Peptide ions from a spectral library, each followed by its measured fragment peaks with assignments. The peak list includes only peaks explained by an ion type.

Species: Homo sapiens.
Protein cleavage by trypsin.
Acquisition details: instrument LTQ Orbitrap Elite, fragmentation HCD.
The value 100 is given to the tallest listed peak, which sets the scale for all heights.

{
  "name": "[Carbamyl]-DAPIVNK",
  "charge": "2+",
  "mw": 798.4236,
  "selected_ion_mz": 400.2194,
  "peakList": {"285.684": [100, "y5²⁺"], "570.360": [79, "y5"], "360.224": [60, "y3"], "261.156": [53, "y2"], "159.040": [51, "b1"], "183.149": [42, "internal PI-CO"], "131.045": [41, "a1"], "211.144": [37, "internal PI"], "473.308": [37, "y4"], "129.102": [28, "y1-H2O"], "310.213": [17, "internal PIV"], "147.112": [15, "y1"], "641.397": [12, "y6"], "244.129": [12, "y2-NH3"], "230.077": [10, "b2"], "424.254": [8, "internal PIVN"], "130.086": [8, "y1-NH3"], "343.200": [6, "y3-NH3"], "282.182": [6, "internal API"], "214.119": [5, "internal VN"], "553.335": [5, "y5-NH3"], "243.145": [5, "y2-H2O"], "169.097": [5, "internal AP"], "202.082": [5, "a2"], "213.159": [5, "internal IV"], "185.164": [4, "internal IV-CO"], "309.120": [3, "b3-H2O"], "381.248": [3, "internal APIV"], "327.129": [3, "b3"], "141.102": [3, "internal AP-CO"], "212.067": [3, "b2-H2O"], "327.200": [2, "internal IVN"], "277.170": [2, "y5-NH3²⁺"]}
}
Est. probability: 90%